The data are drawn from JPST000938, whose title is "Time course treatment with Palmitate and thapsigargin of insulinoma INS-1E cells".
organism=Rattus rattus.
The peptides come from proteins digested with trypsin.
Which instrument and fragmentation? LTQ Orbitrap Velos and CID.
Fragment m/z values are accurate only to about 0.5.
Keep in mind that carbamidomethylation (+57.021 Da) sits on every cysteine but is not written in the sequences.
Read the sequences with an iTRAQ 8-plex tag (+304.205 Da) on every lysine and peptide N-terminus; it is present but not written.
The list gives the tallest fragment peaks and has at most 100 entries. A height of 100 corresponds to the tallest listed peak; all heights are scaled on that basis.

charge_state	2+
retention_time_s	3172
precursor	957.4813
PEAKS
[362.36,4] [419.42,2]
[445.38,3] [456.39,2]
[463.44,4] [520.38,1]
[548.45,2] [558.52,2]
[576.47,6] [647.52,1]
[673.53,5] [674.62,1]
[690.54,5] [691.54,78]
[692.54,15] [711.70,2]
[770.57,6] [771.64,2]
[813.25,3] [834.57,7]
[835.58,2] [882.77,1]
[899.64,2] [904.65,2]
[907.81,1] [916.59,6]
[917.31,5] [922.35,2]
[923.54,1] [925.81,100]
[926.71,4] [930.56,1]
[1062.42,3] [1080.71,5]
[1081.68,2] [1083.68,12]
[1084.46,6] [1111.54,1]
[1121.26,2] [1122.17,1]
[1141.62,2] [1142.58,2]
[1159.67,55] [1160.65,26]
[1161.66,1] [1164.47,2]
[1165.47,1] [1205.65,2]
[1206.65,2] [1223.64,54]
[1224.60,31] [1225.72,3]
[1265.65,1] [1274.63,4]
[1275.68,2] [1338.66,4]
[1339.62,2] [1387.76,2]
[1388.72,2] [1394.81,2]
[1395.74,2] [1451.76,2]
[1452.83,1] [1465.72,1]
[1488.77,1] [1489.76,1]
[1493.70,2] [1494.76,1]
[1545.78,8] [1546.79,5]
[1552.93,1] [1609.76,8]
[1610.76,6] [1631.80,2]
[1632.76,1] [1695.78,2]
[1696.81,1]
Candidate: GTLDPYEGQEVM(ox)VR
Estimated confidence: 0.99
PTMs: oxidation on M12; Elemental formula: C75[13C]7H132N21[15N]O28S; Calculated monoisotopic mass: 1912.9507 Da; Share of listed intensity explained: 43%; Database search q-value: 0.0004; Observed mass: 1912.948 Da; Order not fixed by the main ion series: P5-E7, G8-E10, V11-R14
Peak identities:
ion	m/z
y4	520.38
y7	834.57
y10	1223.64
y11	1338.66
b1	362.36
b2	463.44
b3	576.47
b4	691.54
b7	1080.71
b10	1394.81
y10-18	1205.65
b2-18	445.38
b3-18	558.52
b4-18	673.53
b5-18	770.57
b4-18+i	674.62
b4+i	692.54
b5-18+i	771.64
y7+i	835.58
b7+i	1081.68
y10+i	1224.60
y11+i	1339.62
b10+i	1395.74